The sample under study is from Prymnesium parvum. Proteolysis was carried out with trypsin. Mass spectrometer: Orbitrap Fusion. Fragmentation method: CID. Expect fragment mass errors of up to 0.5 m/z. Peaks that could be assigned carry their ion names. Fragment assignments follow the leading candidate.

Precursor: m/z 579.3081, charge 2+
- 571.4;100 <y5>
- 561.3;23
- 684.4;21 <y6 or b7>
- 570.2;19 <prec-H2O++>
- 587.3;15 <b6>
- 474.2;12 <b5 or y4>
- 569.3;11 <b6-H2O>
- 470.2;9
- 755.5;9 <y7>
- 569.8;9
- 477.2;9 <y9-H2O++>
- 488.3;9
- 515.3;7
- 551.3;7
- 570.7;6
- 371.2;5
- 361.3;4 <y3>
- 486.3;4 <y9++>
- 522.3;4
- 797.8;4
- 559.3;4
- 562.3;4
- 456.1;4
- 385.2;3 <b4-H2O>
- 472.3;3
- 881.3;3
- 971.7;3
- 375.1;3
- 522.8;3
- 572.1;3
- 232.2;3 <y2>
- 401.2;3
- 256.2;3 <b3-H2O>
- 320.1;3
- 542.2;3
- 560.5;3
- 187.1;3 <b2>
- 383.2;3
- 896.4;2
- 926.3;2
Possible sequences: {"VSSEAIPLEGR": "high"}
PTMs: none | Elemental formula: C49H84N14O18 | Calculated monoisotopic mass: 1156.6088 Da | Error: -6.2 ppm | Share of listed intensity explained: 62% | Backbone bonds with an ion: 5 of 10 | Protein: Uncharacterized protein (AB1Y20_014294, A0AB34IFV0) | Protein positions: 901-911